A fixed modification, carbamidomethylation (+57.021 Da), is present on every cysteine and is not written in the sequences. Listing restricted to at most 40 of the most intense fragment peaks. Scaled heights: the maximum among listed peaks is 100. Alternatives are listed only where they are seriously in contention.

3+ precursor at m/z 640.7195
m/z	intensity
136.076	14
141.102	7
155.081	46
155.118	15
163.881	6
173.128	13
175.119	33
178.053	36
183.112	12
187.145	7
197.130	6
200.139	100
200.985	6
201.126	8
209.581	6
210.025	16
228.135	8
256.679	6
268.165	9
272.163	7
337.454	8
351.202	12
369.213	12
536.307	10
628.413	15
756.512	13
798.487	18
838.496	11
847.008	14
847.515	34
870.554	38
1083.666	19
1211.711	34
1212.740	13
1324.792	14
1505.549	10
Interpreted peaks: 175.119 is y1, 628.413 is y5, 756.512 is y6, 870.554 is y7, 1083.666 is y9, 1211.711 is y10, 1324.792 is y11, 798.487 is y14++, 847.008 is y15++, 228.135 is b2, 838.496 is y15-NH3++, 200.139 is a2, 155.081 is PG internal, 268.165 is IPG internal, 272.163 is GIT internal, 369.213 is PGIT internal
Proposed peptides:
* NIPGITLQNVNKLNLLR - firm, 99%
Mass error: +2.6 ppm
Order taken from the database: N1-I2, G4-T6, N9-V10, L13-L16

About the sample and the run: This sample is of Salmo salar origin. Experimental condition: material: skin mucus; time: 7 weeks of feeding. Proteins were digested with trypsin. Instrument: Q Exactive (fragmentation by HCD).